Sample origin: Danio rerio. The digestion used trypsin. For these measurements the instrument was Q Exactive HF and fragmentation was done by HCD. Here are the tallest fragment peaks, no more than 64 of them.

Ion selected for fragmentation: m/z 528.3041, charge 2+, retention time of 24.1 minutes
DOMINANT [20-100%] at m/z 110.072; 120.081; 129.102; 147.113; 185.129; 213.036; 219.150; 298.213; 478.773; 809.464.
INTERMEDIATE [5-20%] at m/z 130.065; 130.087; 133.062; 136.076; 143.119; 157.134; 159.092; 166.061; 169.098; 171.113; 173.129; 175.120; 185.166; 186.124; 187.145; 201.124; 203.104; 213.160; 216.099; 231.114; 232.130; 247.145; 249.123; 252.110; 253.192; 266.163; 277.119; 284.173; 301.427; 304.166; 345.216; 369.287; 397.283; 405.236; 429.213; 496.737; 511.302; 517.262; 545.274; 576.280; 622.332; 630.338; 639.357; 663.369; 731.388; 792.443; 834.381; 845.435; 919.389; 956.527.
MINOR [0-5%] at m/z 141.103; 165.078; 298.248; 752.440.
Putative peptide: VFGLQQVHK
Probability: 99%
Runners-up: none
Mods: none
Monoisotopic mass: 1054.5924 Da
Matched intensity: 49%
Protein: Latexin isoform X1 (lxn, A0A8M3ASB5)
Position in protein: 92-100
Order taken from the database: Q6-V7
Assigned peaks: 110.072: imm. H, 120.081: imm. F, 129.102: y1-18, 130.087: y1-17, 143.119: GL-28 internal, 147.113: y1, 171.113: GL internal, 219.150: a2, 247.145: b2, 266.163: y2-18, 284.173: y2, 304.166: b3, 405.236: y7^2+, 478.773: y8^2+, 511.302: y4, 622.332: y5-17, 639.357: y5, 752.440: y6, 792.443: y7-17, 809.464: y7, 956.527: y8